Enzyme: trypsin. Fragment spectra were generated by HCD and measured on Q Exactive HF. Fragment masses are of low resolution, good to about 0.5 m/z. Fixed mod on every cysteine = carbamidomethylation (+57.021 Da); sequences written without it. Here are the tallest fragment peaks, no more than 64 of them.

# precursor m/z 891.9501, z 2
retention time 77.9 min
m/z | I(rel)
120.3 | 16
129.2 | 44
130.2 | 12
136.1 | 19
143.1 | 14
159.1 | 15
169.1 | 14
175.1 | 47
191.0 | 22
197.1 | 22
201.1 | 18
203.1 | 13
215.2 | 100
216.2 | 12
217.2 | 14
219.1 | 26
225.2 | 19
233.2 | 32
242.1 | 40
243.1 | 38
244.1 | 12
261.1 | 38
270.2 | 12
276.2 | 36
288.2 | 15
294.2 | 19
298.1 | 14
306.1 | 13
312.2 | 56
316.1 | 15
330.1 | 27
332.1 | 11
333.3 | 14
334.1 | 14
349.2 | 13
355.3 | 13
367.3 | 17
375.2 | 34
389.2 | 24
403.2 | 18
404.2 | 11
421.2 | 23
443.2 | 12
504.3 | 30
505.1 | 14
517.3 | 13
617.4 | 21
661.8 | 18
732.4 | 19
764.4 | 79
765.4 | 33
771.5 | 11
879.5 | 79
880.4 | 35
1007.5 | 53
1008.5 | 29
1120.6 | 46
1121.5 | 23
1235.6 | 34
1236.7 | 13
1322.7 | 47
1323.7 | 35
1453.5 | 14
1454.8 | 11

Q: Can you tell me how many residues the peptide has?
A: Residues: 15.

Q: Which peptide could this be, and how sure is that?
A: EISMSDLKDFLESIR
Assignment confidence: high, 99%

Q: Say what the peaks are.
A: {"y1": 175.1, "a2": 215.2, "b2-H2O": 225.2, "y2-H2O": 270.2, "y2": 288.2, "b3-H2O": 312.2, "b3": 330.1, "y3": 375.2, "b4-H2O": 443.2, "y4": 504.3, "y4+i": 505.1, "y5": 617.4, "y11^2": 661.8, "y6": 764.4, "y6+i": 765.4, "y7": 879.5, "y7+i": 880.4, "y8": 1007.5, "y8+i": 1008.5, "y9": 1120.6, "y9+i": 1121.5, "y10": 1235.6, "y10+i": 1236.7, "y11": 1322.7, "y11+i": 1323.7}

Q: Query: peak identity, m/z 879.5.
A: Assignment for m/z 879.5: y7, i.e. the last 7 residues (DFLESIR), charge 1+.